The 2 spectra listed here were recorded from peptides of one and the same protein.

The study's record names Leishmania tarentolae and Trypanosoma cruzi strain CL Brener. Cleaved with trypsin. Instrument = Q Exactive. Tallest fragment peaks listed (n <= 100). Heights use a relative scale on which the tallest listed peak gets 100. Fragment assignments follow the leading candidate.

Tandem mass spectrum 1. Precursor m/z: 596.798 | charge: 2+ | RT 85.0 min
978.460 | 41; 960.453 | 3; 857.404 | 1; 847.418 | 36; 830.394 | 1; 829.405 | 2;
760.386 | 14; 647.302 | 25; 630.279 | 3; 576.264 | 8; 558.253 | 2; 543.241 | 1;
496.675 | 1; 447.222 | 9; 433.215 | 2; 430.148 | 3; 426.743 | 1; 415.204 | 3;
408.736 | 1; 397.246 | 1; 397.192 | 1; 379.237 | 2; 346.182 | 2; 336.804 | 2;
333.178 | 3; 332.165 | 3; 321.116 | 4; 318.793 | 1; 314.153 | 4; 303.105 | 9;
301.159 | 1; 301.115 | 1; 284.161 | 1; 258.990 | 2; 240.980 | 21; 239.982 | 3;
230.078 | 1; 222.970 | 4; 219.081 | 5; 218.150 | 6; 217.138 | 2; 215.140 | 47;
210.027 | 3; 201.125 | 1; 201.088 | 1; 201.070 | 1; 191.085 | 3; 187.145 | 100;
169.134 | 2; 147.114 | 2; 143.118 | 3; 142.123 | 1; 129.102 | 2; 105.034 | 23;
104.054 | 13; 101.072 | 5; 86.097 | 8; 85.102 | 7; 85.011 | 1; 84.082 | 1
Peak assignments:
y1 +K	147.114
y2 +A	218.150
y3 +D	333.178
y4 +N	447.222
y5 +E	576.264
y6 +A	647.302
y7 +L	760.386
y8 +S	847.418
y9 +M	978.460
b2 +TL	215.140
b3 +M	346.182
b4 +S	433.215
y1-H2O	129.102
y2-NH3	201.125
y5-H2O	558.253
y6-NH3	630.279
y8-H2O	829.405
y8-NH3	830.394
y9-H2O	960.453
b4-H2O	415.204
a2	187.145
int MS-CO	191.085
int MS-H2O	201.070
int AE	201.088
int MS	219.081
int ND	230.078
int NDA	301.115
int LMS-H2O	314.153
int LMS	332.165
imm(K-NH3)	84.082
imm(L/I)	86.097
imm(M)	104.054
Potential peptides:
  TLMSLAENDAK (firm, 99%)

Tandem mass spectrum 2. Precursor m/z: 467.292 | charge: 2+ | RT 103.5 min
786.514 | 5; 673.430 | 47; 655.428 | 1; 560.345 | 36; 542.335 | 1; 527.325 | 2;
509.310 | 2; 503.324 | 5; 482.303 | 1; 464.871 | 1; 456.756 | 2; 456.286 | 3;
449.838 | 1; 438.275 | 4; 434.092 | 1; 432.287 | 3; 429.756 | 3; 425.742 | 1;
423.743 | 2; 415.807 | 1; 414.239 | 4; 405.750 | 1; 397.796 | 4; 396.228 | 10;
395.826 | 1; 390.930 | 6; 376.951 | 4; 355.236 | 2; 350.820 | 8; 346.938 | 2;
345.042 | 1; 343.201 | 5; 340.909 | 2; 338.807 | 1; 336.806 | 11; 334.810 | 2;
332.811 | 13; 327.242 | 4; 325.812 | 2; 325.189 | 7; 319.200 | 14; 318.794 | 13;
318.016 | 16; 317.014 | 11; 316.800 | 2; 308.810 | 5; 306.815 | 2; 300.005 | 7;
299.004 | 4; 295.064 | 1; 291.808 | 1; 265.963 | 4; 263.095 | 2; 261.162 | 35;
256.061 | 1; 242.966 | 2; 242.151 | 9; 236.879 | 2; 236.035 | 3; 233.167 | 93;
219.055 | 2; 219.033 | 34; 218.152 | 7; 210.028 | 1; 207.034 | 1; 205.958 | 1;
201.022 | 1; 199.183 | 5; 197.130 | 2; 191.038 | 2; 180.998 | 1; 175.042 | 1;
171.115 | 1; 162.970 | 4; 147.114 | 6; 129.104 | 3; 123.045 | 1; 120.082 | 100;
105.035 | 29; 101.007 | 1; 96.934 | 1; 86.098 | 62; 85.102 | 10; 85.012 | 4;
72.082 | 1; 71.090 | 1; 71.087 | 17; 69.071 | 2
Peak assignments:
y1 +K	147.114
y2 +A	218.152
y3 +T	319.200
y4 +L	432.287
y5 +A	503.324
y6 +G	560.345
y7 +I	673.430
y8 +L	786.514
b2 +FL	261.162
y1-H2O	129.104
y6-H2O	542.335
a2	233.167
int IG	171.115
int IGA	242.151
int GALT	343.201
int LIGA	355.236
imm(L/I)	86.098
imm(F)	120.082
Potential peptides:
  FLIGALTAK (firm, 99%)

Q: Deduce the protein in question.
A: ATP-dependent DEAD/H RNA helicase, putative (Tc00.1047053506691.14, Q4D976, Trypanosoma cruzi).

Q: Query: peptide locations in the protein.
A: FLIGALTAK (100-108), TLMSLAENDAK (222-232).

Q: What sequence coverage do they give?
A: 3%, that is 20 of 791 residues.